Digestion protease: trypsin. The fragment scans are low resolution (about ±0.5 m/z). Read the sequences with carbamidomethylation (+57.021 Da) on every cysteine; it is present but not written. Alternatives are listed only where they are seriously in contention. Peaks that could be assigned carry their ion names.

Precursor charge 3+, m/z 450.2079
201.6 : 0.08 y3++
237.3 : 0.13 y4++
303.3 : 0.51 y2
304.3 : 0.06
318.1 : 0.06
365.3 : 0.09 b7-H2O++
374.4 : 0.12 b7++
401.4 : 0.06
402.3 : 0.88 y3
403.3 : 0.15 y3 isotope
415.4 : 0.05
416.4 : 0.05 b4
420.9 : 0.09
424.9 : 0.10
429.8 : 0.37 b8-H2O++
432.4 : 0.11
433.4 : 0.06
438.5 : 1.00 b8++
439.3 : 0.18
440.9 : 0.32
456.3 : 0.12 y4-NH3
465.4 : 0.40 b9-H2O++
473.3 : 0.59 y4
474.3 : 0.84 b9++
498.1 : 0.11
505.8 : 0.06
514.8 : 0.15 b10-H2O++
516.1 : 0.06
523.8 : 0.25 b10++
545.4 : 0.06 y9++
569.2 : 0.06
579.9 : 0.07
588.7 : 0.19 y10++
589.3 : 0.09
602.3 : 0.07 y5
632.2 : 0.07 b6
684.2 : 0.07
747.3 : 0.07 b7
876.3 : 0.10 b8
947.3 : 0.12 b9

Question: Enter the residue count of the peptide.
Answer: The peptide has 12 residues.

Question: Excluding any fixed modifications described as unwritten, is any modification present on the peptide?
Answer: The answer is no.

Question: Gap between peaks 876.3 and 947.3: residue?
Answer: The peaks are 71.0 apart, matching alanine (A) with residue mass 71.0.

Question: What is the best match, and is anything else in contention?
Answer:
#1 DGSRTDDEAVQR: 0.99

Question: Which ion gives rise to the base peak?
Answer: m/z 438.5, ion b8++, the first 8 residues (DGSRTDDE), charge 2+.